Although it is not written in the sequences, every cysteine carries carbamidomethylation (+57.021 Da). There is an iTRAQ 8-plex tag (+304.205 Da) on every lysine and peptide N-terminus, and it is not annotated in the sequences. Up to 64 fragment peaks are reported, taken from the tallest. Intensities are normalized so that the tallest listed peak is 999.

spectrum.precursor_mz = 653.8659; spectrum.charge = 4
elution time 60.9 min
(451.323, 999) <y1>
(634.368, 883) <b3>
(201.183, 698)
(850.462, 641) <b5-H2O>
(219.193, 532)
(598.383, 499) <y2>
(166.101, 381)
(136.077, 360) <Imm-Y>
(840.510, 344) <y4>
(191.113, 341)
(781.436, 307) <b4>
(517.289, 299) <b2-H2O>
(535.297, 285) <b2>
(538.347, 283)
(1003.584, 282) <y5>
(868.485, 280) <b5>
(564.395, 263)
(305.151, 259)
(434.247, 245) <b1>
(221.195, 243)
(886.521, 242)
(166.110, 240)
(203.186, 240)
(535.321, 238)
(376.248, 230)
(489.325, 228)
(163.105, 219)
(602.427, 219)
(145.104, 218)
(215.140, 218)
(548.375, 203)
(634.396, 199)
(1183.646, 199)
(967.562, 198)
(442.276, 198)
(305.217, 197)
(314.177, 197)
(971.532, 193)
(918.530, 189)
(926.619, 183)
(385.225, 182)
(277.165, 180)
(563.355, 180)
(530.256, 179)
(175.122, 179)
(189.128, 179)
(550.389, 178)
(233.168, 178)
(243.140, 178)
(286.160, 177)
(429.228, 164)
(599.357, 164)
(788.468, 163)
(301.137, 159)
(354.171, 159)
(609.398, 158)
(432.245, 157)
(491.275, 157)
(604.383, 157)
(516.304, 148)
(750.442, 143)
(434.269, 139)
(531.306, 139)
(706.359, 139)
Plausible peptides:
* ETVFSVSEIEALYELFK (near certain, 99%)
Formula: C108[13C]14H190N24[15N]2O36 | Monoisotopic mass: 2611.4246 Da | Intensity explained: 33% | Bond coverage: 9 of 16 | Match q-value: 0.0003 | From protein: Calcineurin B-like protein (Ahy_A01g000640, A0A445EKS3) | Species: Arachis hypogaea | Observed mass: 2611.434 Da

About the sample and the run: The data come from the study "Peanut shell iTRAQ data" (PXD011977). The sample was obtained from Arachis hypogaea. The enzyme used for digestion was trypsin. The instrument was TripleTOF 5600.